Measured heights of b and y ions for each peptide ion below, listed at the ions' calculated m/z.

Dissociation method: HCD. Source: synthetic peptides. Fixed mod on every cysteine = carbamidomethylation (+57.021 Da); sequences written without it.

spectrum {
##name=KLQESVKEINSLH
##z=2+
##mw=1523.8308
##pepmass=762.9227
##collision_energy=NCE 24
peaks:
156.077, 1000 = y1
242.186, 30 = b2
269.161, 102 = y2
356.193, 69 = y3
370.245, 47 = b3
470.236, 104 = y4
499.287, 45 = b4
583.320, 78 = y5
642.333, 318 = y11 2+
685.388, 322 = b6
698.875, 302 = y12 2+
712.362, 95 = y6
813.483, 93 = b7
840.457, 130 = y7
939.526, 38 = y8
942.525, 55 = b8
1026.558, 91 = y9
1055.609, 89 = b9
1155.600, 91 = y10
1169.652, 49 = b10
1256.684, 59 = b11
1369.769, 279 = b12
}

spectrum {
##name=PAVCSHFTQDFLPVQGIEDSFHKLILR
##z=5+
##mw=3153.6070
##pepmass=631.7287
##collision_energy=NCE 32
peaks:
169.097, 82 = b2
175.119, 72 = y1
268.166, 33 = b3
288.203, 41 = y2
321.737, 4 = y5 2+
326.647, 10 = b6 2+
390.266, 37 = y6 2+
400.181, 7 = b7 2+
401.287, 55 = y3
428.196, 13 = b4
450.705, 29 = b8 2+
463.800, 15 = y7 2+
476.605, 7 = y12 3+
507.316, 87 = y8 2+
514.371, 83 = y4
514.735, 52 = b9 2+
515.228, 33 = b5
519.291, 12 = y13 3+
564.830, 85 = y9 2+
572.248, 1000 = b10 2+
584.665, 153 = y15 3+
622.360, 5 = y16 3+
629.351, 146 = y10 2+
642.466, 70 = y5
645.782, 363 = b11 2+
652.287, 29 = b6
685.893, 58 = y11 2+
702.324, 104 = b12 2+
714.404, 410 = y12 2+
750.851, 13 = b13 2+
778.433, 169 = y13 2+
779.525, 29 = y6
799.356, 21 = b7
827.967, 65 = y14 2+
876.494, 139 = y15 2+
900.403, 15 = b8
926.593, 19 = y7
1013.625, 33 = y8
1028.462, 10 = b9
1128.652, 31 = y9
1143.489, 52 = b10
1257.695, 40 = y10
1290.557, 33 = b11
1370.779, 6 = y11
1403.641, 19 = b12
1427.801, 19 = y12
}

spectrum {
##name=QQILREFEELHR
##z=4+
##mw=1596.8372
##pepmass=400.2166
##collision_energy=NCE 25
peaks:
156.593, 137 = y2 2+
175.119, 217 = y1
213.135, 361 = y3 2+
277.656, 88 = y4 2+
312.178, 643 = y2
342.177, 35 = y5 2+
372.525, 659 = y8 3+
410.219, 1000 = y9 3+
415.711, 28 = y6 2+
425.262, 302 = y3
447.914, 586 = y10 3+
554.305, 302 = y4
558.283, 182 = y8 2+
614.825, 342 = y9 2+
671.367, 47 = y10 2+
683.347, 125 = y5
}

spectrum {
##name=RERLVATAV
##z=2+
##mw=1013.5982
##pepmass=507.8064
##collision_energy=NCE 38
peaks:
118.086, 1000 = y1
189.123, 441 = y2
278.172, 98 = b4 2+
286.151, 171 = b2
290.171, 60 = y3
327.706, 137 = b5 2+
363.224, 181 = b6 2+
413.748, 363 = b7 2+
442.252, 47 = b3
449.267, 277 = b8 2+
555.336, 138 = b4
654.405, 40 = b5
725.442, 34 = b6
729.462, 127 = y7
858.504, 82 = y8
}

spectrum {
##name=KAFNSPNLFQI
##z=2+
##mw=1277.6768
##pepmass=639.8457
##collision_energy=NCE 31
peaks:
132.102, 232 = y1
260.160, 296 = y2
380.193, 166 = b7 2+
407.229, 115 = y3
548.283, 278 = b5
759.378, 880 = b7
872.462, 1000 = b8
1019.531, 579 = b9
1147.589, 106 = b10
}

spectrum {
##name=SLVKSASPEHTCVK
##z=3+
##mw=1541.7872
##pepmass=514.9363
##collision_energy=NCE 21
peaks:
147.113, 72 = y1
201.123, 466 = b2
300.192, 86 = b3
322.663, 424 = y5 2+
435.711, 511 = y7 2+
450.245, 66 = b9 2+
507.260, 260 = y4
518.775, 298 = b10 2+
558.261, 451 = y10 2+
622.309, 853 = y11 2+
644.318, 271 = y5
671.843, 1000 = y12 2+
673.388, 221 = b7
698.848, 164 = b13 2+
899.483, 159 = b9
}

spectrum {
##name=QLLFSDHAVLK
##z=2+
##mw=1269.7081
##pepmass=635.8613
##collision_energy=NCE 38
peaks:
147.113, 1000 = y1
242.150, 886 = b2
260.197, 675 = y2
355.234, 588 = b3
359.265, 363 = y3
385.214, 115 = y7 2+
430.302, 460 = y4
458.748, 204 = y8 2+
567.361, 762 = y5
682.388, 203 = y6
769.420, 799 = y7
912.457, 35 = b8
916.489, 904 = y8
1029.573, 599 = y9
1142.657, 85 = y10
}

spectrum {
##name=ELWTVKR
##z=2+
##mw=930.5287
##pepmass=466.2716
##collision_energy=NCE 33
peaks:
175.119, 487 = y1
243.134, 178 = b2
252.169, 50 = y4 2+
303.214, 198 = y2
345.208, 631 = y5 2+
401.750, 156 = y6 2+
402.282, 299 = y3
429.213, 31 = b3
503.330, 1000 = y4
629.329, 30 = b5
689.409, 899 = y5
}

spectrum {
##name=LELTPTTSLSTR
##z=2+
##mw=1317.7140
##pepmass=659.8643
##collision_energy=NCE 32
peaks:
175.119, 19 = y1
243.134, 459 = b2
276.167, 6 = y2
356.218, 109 = b3
363.199, 22 = y3
431.735, 168 = y8 2+
457.266, 77 = b4
476.283, 16 = y4
482.259, 48 = y9 2+
563.315, 37 = y5
664.362, 63 = y6
765.410, 64 = y7
862.463, 1000 = y8
963.511, 202 = y9
1076.595, 190 = y10
1205.637, 21 = y11
}

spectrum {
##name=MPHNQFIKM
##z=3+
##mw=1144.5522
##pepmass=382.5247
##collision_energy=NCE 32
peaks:
150.058, 502 = y1
278.153, 1000 = y2
391.237, 161 = y3
459.237, 135 = y7 2+
480.202, 64 = b4
507.763, 59 = y8 2+
538.306, 46 = y4
608.261, 136 = b5
780.407, 138 = y6
917.466, 80 = y7
}

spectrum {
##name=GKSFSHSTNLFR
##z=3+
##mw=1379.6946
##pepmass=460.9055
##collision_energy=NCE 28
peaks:
175.119, 86 = y1
186.124, 237 = b2
273.156, 26 = b3
322.187, 46 = y2
322.661, 89 = b6 2+
366.177, 73 = b7 2+
435.271, 37 = y3
437.730, 165 = y7 2+
481.246, 150 = y8 2+
507.256, 26 = b5
530.265, 39 = b10 2+
549.314, 122 = y4
554.780, 112 = y9 2+
598.296, 1000 = y10 2+
644.315, 26 = b6
650.362, 133 = y5
737.394, 235 = y6
874.453, 35 = y7
961.485, 45 = y8
}

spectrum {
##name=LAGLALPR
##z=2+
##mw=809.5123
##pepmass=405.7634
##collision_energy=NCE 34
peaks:
175.119, 66 = y1
185.128, 284 = b2
242.150, 364 = b3
272.172, 161 = y2
285.192, 22 = y5 2+
355.234, 18 = b4
385.256, 117 = y3
426.271, 12 = b5
456.293, 478 = y4
569.377, 92 = y5
626.398, 1000 = y6
697.436, 529 = y7
}

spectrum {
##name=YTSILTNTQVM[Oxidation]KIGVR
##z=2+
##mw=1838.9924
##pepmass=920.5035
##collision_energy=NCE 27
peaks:
175.119, 254 = y1
265.118, 212 = b2
274.187, 33 = y2
331.209, 579 = y3
352.150, 218 = b3
444.293, 217 = y4
465.234, 206 = b4
572.388, 137 = y5
578.318, 125 = b5
581.324, 73 = y10 2+
631.848, 252 = y11 2+
679.366, 111 = b6
688.390, 462 = y12 2+
719.423, 209 = y6
744.932, 232 = y13 2+
788.448, 661 = y14 2+
793.409, 49 = b7
818.492, 153 = y7
838.972, 108 = y15 2+
894.457, 68 = b8
946.550, 302 = y8
1022.515, 34 = b9
1047.598, 366 = y9
1121.584, 62 = b10
1161.641, 650 = y10
1262.688, 1000 = y11
1268.619, 39 = b11
1375.773, 657 = y12
1488.857, 41 = y13
1509.798, 147 = b13
1575.889, 99 = y14
1665.888, 55 = b15
}

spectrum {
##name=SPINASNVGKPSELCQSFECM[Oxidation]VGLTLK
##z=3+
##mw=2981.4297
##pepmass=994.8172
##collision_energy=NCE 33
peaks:
147.113, 512 = y1
185.092, 1000 = b2
260.197, 215 = y2
298.176, 489 = b3
361.245, 605 = y3
412.219, 530 = b4
483.256, 533 = b5
531.350, 749 = y5
570.288, 155 = b6
684.331, 134 = b7
777.454, 164 = y7
783.400, 251 = b8
937.485, 287 = y8
958.962, 133 = b18 2+
1066.527, 344 = y9
1072.015, 162 = y18 2+
1100.526, 154 = y19 2+
1213.596, 266 = y10
1300.628, 271 = y11
1588.717, 127 = y13
}